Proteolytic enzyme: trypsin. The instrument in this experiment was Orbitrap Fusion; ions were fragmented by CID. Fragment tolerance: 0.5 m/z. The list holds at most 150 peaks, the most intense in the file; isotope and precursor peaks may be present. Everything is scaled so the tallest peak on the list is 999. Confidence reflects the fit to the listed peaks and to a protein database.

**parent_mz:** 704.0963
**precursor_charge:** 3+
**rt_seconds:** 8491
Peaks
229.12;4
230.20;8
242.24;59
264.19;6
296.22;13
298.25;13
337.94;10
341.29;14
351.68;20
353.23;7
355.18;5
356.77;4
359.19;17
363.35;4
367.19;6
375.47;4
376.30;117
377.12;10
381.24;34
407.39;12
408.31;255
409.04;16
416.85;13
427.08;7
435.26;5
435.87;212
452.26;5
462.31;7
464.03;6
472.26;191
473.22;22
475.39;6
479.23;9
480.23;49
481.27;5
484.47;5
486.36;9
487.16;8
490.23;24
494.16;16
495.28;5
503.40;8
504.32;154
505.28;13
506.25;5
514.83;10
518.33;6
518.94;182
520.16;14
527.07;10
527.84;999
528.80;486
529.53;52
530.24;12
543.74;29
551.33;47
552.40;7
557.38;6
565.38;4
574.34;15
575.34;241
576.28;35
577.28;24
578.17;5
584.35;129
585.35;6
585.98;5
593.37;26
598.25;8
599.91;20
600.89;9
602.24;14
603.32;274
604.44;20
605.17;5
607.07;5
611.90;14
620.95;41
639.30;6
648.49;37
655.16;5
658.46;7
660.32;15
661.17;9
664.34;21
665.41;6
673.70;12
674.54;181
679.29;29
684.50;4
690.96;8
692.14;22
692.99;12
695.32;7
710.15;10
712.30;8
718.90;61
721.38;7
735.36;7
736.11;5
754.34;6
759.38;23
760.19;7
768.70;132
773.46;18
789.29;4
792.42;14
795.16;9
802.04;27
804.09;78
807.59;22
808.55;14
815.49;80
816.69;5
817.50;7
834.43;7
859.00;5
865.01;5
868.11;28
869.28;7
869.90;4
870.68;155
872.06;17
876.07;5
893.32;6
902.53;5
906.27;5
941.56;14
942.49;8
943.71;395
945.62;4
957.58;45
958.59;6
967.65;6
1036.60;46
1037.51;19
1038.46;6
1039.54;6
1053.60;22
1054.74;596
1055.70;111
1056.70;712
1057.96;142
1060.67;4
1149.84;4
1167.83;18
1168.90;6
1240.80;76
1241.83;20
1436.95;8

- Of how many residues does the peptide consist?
  15 amino acid residues.

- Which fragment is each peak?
  376.30: y1 | 504.32: y2 | 674.54: y4 | 870.68: y6 | 435.87: y6++ | 957.58: y7 | 1054.74: y8 | 527.84: y8++ | 584.35: y9++ | 648.49: y10++ | 490.23: b2 | 603.32: b3 | 815.49: b5 | 408.31: b5++ | 943.71: b6 | 1056.70: b7 | 1240.80: b9 | 620.95: b9++ | 718.90: b11++ | 768.70: b12++ | 804.09: b13++ | 1036.60: y8-H2O | 518.94: y8-H2O++ | 802.04: y13-H2O++ | 472.26: b2-H2O | 575.34: y3 or a3 | 377.12: y1 M+1 | 473.22: b2-H2O M+1 | 505.28: y2 M+1 | 604.44: b3 M+1 | 958.59: y7 M+1 | 1037.51: y8-H2O M+1 | 1055.70: y8 M+1 | 1241.83: b9 M+1

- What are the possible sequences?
  - (tmt)-EMIVLQLPSPVVAQK(tmt) | 99%

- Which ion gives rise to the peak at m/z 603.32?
  The peak at m/z 603.32 is b3: the first 3 residues (EMI), charge 1+.